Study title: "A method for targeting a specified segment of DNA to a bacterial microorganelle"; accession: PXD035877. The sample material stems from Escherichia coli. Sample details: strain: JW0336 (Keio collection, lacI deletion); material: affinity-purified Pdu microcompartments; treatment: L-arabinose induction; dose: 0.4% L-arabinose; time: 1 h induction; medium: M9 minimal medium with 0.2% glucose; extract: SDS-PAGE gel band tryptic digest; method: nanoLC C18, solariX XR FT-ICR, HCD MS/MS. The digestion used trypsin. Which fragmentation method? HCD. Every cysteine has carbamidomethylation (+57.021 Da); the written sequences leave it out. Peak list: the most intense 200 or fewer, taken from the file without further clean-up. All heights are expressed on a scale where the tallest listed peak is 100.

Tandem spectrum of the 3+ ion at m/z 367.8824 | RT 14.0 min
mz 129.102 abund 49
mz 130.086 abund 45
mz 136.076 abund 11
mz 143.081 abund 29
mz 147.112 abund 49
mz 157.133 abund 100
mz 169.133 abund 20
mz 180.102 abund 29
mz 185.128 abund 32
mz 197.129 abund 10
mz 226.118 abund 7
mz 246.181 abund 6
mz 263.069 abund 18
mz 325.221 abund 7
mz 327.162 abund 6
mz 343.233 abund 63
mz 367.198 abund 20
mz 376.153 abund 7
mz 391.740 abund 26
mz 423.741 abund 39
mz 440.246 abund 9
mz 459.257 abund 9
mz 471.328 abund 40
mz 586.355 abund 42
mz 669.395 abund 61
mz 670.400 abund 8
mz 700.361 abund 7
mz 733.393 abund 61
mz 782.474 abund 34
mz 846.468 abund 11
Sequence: IAALM(ox)DKPVK
ID confidence: 99%
Mods: oxidation on M5
Chemical formula: C49H88N12O14S
Mass error: -0.9 ppm
Explained intensity: 90%
Backbone bonds with an ion: 8 of 9
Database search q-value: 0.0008
Protein: Uridine phosphorylase (udp, P12758)
Protein positions: 34-43
Neutral mass: 1100.625 Da
Residues the ladder does not order: I1-A2
Identified fragments: y1-H2O 129.10; y1-NH3 130.09; internal AA 143.08; y1 147.11; a2 157.13; internal PV-CO 169.13; b2 185.13; internal PV 197.13; y2 246.18; internal M(ox)D 263.07; y3-H2O 325.22; y3 343.23; internal LM(ox)D 376.15; y7-CH4SO++ 391.74; y7++ 423.74; y8++ 459.26; y4 471.33; y5 586.36; y6-CH4SO 669.40; y6-CH4SO isotope 670.40; y6 733.39; y7-CH4SO 782.47; y7 846.47